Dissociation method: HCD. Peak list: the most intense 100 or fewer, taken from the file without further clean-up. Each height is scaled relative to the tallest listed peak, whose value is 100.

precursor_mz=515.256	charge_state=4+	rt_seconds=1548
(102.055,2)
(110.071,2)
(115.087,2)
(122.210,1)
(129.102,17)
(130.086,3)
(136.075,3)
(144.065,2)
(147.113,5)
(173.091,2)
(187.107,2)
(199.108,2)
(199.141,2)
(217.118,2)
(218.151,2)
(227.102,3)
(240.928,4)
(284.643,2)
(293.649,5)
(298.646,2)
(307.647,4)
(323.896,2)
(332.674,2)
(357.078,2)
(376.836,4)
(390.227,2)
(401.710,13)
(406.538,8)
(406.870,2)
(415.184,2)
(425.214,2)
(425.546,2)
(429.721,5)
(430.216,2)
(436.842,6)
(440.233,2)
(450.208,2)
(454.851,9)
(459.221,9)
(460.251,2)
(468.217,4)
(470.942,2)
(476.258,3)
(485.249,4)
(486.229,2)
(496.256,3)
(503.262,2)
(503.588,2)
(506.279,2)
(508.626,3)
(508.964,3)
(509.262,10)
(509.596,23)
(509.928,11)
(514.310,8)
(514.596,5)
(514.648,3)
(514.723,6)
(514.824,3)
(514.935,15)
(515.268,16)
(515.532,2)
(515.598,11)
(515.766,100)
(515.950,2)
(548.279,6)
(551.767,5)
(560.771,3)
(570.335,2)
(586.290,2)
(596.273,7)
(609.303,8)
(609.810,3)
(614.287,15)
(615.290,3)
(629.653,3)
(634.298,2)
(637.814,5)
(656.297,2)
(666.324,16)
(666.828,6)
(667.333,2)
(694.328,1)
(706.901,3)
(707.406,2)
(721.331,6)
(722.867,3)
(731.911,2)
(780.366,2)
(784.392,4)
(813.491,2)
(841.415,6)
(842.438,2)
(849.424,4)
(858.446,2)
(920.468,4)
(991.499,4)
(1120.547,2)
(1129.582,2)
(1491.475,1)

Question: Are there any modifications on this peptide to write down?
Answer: Yes: acetylation on the N-terminus.

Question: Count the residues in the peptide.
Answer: 20 residues in total.

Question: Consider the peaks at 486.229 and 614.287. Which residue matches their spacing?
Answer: Taking the difference yields 128.058, in agreement with glutamine (Q), residue mass 128.059.

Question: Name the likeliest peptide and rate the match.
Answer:
- [Acetyl]-ESRAQLGGPEAAKSDETAAK, near certain, 99%

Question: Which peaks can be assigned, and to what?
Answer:
ion	m/z
y1-H2O+	129.102
y14++	666.324
b5+	614.287
y12+++	406.538
y12++	609.303
b5-H2O+	596.273
y7+	721.331
y14++ iso1	666.828
b8+	841.415
y13++	637.814
y1+	147.113
y11-H2O++	551.767
b5++	307.647
y9+	920.468
b4-H2O+	468.217
y8+	849.424
b7+	784.392
y10+	991.499
y15++	722.867
y11++	560.771
b5+ iso1	615.290
y1-NH3+	130.086
y19+++	629.653
y10++	496.256
y2+	218.151
y13+++	425.546
E immonium	102.055
y6+	634.298
a5+	586.290
a1+	144.065
y12+++ iso1	406.870
y4-NH3++	187.107
y8++	425.214
b4+	486.229
y11+	1120.547
y4+	390.227
y14++ iso2	667.333
b5-H2O++	298.646